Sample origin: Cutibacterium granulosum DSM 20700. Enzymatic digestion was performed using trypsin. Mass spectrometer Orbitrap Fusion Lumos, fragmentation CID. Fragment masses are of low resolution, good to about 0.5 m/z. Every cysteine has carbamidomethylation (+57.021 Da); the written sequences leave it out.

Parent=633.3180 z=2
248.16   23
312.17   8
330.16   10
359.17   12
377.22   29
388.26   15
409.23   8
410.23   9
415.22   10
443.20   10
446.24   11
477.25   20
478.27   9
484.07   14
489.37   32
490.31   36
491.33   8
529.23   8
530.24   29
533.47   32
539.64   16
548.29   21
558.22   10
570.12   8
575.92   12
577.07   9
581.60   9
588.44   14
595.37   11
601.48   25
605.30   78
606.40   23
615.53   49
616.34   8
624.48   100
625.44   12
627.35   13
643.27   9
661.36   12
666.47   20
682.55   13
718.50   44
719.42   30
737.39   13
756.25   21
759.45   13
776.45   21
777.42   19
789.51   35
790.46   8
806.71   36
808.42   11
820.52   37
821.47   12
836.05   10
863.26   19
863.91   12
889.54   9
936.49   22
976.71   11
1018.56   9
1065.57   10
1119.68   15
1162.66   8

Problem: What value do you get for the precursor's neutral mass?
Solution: 1264.621 Da, i.e. (m/z − 1.00728) × 2.

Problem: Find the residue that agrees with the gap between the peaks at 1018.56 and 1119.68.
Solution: Delta = 101.12; match: threonine (T) (residue mass 101.05).

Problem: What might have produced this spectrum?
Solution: LSEM(+15.99)AIDIETK, probability 0.99

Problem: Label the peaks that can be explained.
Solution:
248.16: y2
312.17: b3-H2O
330.16: b3
377.22: y3
477.25: b4
478.27: b4 isotope
490.31: y4
491.33: y4 isotope
530.24: b5-H2O
533.47: y9^2
548.29: b5
605.30: y5
606.40: y5 isotope
624.48: p-H2O^2
643.27: b6-H2O
661.36: b6
718.50: y6
776.45: b7
789.51: y7
790.46: y7 isotope
889.54: b8
936.49: y8
1018.56: b9
1065.57: y9
1119.68: b10

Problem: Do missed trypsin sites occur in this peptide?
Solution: None.

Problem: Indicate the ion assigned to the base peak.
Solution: At m/z 624.48 the ion is p-H2O^2, which denotes the whole peptide after loss of water.